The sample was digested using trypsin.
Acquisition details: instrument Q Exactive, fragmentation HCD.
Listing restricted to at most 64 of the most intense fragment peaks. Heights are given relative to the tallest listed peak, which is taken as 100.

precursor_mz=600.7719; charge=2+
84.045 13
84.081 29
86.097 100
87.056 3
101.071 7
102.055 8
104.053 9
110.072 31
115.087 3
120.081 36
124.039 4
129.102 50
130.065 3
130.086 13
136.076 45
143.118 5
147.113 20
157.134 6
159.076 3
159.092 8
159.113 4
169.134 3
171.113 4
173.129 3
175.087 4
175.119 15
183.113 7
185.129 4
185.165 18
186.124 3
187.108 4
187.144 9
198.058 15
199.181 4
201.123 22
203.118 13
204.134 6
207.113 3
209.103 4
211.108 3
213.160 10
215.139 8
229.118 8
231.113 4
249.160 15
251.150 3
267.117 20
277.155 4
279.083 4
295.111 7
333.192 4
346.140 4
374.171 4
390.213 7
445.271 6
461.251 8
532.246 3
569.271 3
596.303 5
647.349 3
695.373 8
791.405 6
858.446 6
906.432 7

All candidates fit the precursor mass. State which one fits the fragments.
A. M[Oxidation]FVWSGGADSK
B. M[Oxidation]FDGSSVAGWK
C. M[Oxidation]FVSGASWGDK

The answer is B. Match counts for b and y ions: 3 for A, 8 for B and 3 for C.

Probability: 0.99
Fragment matches: 129.102 y1-H2O, 120.081 imm. F, 84.081 imm. K-NH3, 267.117 a2, 147.113 y1, 130.086 y1-NH3, 104.053 imm. M, 461.251 y4, 159.092 imm. W, 390.213 y3, 295.111 b2, 906.432 y9, 791.405 y8, 231.113 b2-CH4SO, 333.192 y2, 346.140 b3-CH4SO, 647.349 y6